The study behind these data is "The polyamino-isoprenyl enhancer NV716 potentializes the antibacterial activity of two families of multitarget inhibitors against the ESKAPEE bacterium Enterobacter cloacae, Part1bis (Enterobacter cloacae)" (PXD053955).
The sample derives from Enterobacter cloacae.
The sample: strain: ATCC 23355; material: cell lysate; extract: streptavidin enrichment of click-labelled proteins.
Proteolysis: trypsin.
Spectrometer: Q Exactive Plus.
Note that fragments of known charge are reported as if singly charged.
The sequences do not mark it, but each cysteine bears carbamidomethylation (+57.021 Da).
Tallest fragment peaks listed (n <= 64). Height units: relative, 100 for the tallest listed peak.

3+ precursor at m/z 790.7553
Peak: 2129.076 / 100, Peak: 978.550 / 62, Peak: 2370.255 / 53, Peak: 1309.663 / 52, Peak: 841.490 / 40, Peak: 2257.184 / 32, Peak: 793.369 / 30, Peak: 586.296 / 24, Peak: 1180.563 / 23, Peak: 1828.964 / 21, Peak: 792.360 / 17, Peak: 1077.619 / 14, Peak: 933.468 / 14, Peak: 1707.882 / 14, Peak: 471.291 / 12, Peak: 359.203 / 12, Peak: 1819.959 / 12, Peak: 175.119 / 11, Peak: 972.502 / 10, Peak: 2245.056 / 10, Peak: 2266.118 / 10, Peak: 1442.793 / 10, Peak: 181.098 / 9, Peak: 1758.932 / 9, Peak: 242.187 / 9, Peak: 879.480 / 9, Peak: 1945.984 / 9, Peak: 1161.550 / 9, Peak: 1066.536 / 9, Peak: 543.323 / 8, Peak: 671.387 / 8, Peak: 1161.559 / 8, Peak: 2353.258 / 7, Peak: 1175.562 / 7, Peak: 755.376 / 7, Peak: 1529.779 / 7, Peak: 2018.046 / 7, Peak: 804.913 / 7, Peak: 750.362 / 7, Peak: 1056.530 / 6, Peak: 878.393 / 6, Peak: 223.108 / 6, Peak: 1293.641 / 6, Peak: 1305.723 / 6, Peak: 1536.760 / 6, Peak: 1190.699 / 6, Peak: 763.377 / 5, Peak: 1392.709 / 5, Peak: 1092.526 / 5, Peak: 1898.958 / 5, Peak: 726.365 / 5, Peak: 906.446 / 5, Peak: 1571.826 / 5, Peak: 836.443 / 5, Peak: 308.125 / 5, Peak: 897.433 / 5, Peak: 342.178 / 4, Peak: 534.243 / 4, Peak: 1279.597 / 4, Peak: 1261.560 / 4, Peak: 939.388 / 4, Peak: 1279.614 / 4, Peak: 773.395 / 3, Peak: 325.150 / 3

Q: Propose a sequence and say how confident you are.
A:
#1 LKGQDASVEHDIVHGLQALPSR (99%)

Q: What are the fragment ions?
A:
ion	m/z
y1	175.119
b2	242.187
y3-17	342.178
y3	359.203
y5	543.323
y6	671.387
y8	841.490
y16(2+)	879.480
y18(2+)	972.502
y9	978.550
y20-17(2+)	1056.530
y10	1077.619
b11	1180.563
y11	1190.699
b12	1293.641
y12	1305.723
b13	1392.709
y13	1442.793
b14	1529.779
y14	1571.826
y17	1828.964
b18	1898.958
y20	2129.076
y21	2257.184
p	2370.255

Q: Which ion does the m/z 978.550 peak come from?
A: mz=978.550; ion=y9; description=the last 9 residues (HGLQALPSR), charge 1+

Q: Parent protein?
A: Glutamine--fructose-6-phosphate aminotransferase [isomerizing] (glmS, A0A7H8UBY8), residues 423 to 444.

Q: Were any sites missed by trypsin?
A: Cleavage was missed after K2, for a total of 1.

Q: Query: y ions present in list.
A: y1, y3, y5, y6, y8, y9, y10, y11, y12, y13, y14, y16, y17, y18, y20 and y21.